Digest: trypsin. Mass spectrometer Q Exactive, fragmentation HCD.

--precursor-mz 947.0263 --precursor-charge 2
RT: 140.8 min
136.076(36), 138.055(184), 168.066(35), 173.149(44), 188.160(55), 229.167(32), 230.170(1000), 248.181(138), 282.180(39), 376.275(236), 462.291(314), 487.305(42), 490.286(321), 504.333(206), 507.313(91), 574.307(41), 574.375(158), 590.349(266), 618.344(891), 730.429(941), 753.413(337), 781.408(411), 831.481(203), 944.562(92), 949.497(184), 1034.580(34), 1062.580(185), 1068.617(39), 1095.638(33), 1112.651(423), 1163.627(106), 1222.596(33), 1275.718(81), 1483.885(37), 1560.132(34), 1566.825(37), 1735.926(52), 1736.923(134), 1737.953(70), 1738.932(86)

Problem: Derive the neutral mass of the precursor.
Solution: 1892.038 Da [(m/z − 1.00728) × 2].

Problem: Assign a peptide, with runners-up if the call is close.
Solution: [+229.1629]-PYQYPALTPEQK[+229.1629]
Estimated confidence: confident

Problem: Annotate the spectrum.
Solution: 230.170 whole tag, 730.429 y4, 618.344 b3, 1112.651 y8, 781.408 b4, 753.413 a4, 490.286 b2, 462.291 a2, 590.349 a3, 376.275 y1, 504.333 y2, 831.481 y5, 1062.580 b7, 949.497 b6, 1163.627 b8, 944.562 y6, 1275.718 y9, 487.305 y2-17, 282.180 int. PAL, 1566.825 y11, 136.076 Y immonium, 1034.580 a7

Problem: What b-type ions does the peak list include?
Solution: b2, b3, b4, b6, b7 and b8.